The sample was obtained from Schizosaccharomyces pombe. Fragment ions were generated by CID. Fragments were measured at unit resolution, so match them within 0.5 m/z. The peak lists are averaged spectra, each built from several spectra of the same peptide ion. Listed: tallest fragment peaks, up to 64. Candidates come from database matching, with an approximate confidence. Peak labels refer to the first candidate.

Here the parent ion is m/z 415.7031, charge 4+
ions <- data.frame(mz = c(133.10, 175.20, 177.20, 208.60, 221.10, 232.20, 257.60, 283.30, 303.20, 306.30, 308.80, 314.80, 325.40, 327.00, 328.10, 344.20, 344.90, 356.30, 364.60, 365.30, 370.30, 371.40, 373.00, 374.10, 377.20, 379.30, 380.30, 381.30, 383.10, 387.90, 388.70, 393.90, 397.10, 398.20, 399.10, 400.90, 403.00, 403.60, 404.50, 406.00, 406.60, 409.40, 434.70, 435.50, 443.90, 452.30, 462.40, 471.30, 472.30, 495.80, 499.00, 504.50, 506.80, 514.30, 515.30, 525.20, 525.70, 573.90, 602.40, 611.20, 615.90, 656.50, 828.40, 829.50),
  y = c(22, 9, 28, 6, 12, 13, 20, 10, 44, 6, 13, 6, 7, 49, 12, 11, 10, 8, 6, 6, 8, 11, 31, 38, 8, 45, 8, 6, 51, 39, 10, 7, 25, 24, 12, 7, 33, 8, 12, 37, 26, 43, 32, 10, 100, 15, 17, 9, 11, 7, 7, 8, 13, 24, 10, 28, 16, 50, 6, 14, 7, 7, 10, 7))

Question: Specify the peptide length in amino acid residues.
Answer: 13 amino acid residues.

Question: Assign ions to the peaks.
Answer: y1 +R (175.20) | y6^2 (379.30) | y7^2 +E (443.90) | y8^2 +Y (525.20) | y9^2 +P (573.90) | y9^3 (383.10) | b4 (514.30) | b4^2 (257.60) | b5 +P (611.20) | b5^2 (306.30) | b6^2 +Y (387.90) | b7^2 +E (452.30) | b10^3 +GHQ (409.40) | b4 M+1 (515.30)

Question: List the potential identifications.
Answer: LREDPYEGHQM(+15.99)LR
How sure: 0.99

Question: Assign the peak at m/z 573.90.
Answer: The signal at m/z 573.90 is annotated y9^2: the last 9 residues (PYEGHQMLR), charge 2+.

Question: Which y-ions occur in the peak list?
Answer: y1, y6, y7, y8 and y9.

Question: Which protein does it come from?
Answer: Golgi to ER traffic protein 4 (get4, O74432), residues 12 to 24.

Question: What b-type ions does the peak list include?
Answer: b4, b5, b6, b7 and b10.